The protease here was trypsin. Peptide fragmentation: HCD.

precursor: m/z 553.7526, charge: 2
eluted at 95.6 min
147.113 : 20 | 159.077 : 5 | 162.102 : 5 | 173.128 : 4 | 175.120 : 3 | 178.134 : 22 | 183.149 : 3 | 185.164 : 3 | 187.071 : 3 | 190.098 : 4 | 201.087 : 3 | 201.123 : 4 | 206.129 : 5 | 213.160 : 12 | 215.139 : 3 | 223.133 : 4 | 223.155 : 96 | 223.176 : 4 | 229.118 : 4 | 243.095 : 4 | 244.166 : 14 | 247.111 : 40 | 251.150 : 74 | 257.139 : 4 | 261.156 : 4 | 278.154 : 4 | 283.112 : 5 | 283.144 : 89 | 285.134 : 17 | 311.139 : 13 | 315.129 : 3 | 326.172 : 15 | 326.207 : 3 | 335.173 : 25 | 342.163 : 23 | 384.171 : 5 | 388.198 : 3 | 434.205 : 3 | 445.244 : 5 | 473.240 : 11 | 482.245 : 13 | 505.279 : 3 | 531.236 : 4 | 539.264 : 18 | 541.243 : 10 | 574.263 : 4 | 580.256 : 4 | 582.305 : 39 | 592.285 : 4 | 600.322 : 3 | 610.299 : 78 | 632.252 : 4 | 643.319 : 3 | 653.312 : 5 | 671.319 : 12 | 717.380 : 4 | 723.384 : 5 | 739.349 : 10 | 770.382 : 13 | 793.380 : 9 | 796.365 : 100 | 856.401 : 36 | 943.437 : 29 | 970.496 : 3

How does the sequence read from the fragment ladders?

The 2+ precursor at m/z 553.7526 corresponds to a neutral mass of 1105.491 Da.

y-ion series, C-terminus onward, starting at 19.018 (water plus a proton):
y1 147.113: +128.095 = K
y2 278.154: +131.041 = M
y3 335.173: +57.019 = G
y4 482.245: +147.072 = F
y5 539.264: +57.019 = G
y6 610.299: +71.035 = A
y7 739.349: +129.050 = E
y8 796.365: +57.016 = G
y9 943.437: +147.072 = F
Interval from the last y ion to the full peptide (MH+): 163.06 = Y

Peptide matched to the spectrum: YFGEAGFGMK, computed mass 1105.490 Da.

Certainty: 0.99
Identified fragments:
y1: 147.113
int. GE-CO: 159.077
int. GE: 187.071
int. EA: 201.087
y2: 278.154
a2: 283.144
b2: 311.139
int. GEAG: 315.129
y3: 335.173
y4: 482.245
y5: 539.264
y6: 610.299
y7: 739.349
y8: 796.365
y9: 943.437